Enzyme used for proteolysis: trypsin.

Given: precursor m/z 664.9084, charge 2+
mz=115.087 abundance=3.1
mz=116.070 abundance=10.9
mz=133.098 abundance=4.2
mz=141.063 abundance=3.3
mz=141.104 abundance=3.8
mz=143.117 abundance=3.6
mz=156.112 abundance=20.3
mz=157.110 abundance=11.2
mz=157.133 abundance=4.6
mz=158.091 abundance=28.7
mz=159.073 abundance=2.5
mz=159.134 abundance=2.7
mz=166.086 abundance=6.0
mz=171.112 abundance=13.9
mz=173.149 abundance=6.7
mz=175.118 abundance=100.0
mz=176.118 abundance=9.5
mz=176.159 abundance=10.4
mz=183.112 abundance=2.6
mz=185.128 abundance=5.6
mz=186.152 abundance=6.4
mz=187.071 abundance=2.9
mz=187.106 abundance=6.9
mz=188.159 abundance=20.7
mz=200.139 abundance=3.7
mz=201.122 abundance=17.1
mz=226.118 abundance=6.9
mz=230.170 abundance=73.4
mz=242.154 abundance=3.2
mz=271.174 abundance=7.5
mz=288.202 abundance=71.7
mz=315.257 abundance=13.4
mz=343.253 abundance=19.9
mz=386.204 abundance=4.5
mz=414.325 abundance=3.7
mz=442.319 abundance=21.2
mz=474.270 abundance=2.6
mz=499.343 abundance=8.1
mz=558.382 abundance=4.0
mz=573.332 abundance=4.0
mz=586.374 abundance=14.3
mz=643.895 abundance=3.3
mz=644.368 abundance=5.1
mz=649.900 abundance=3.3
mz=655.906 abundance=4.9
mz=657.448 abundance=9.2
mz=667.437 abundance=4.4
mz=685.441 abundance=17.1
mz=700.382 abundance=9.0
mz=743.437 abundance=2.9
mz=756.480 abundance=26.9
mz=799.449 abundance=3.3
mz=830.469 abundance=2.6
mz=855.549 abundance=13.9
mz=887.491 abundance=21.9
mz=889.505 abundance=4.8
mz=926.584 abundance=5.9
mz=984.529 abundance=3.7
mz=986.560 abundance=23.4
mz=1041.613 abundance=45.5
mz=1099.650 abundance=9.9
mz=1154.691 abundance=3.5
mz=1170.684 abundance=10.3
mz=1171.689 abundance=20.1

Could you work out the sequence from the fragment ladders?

A neutral mass of 1327.802 Da follows from the precursor at m/z 664.9084 with charge 2+.

y ions: C-terminus first, starting mass water plus a proton (19.018):
y1 175.118: +156.100 = R
y2 288.202: +113.084 = L/I
y ion 474.270: +186.068 = a gap that may be W, or A + D, or E + G (this step gives no order)
y ion 573.332: +99.062 = V
y ion 644.368: +71.036 = A
y ion 743.437: +99.069 = V
y ion 830.469: +87.032 = S
y ion 887.491: +57.022 = G
y ion 986.560: +99.069 = V
From the final y ion to the whole peptide (MH+): 342.25 = L/I with the terminal +229.16

In the b series, reading runs from the N-terminus and begins at a proton (1.007):
b1 343.253: +342.246 = L/I with the terminal +229.16
b2 442.319: +99.066 = V
b3 499.343: +57.024 = G
b4 586.374: +87.031 = S
b5 685.441: +99.067 = V
b6 756.480: +71.039 = A
b7 855.549: +99.069 = V
b8 926.584: +71.035 = A
b9 1041.613: +115.029 = D
b10 1154.691: +113.078 = L/I
Remainder from the last b ion to MH+ minus water: 156.11 = R

Match: [TMT6plex]-LVGSVAVADLR, calculated mass 1327.803 Da. The masses do not tell L from I, so that choice is not read from the ladders.

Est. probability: 99%
Fragment assignments: 175.118 [y1], 288.202 [y2], 474.270 [y4], 573.332 [y5], 644.368 [y6], 743.437 [y7], 830.469 [y8], 887.491 [y9], 986.560 [y10], 343.253 [b1], 442.319 [b2], 499.343 [b3], 586.374 [b4], 685.441 [b5], 756.480 [b6], 855.549 [b7], 926.584 [b8], 1041.613 [b9], 1154.691 [b10], 158.091 [y1-NH3], 271.174 [y2-NH3], 386.204 [y3-NH3], 667.437 [b5-H2O], 315.257 [a1], 414.325 [a2], 558.382 [a4], 657.448 [a5], 655.906 [parent-H2O²⁺], 143.117 [internal VA-CO], 171.112 [internal VA], 187.071 [internal AD], 187.106 [internal SV], 230.170 [whole tag]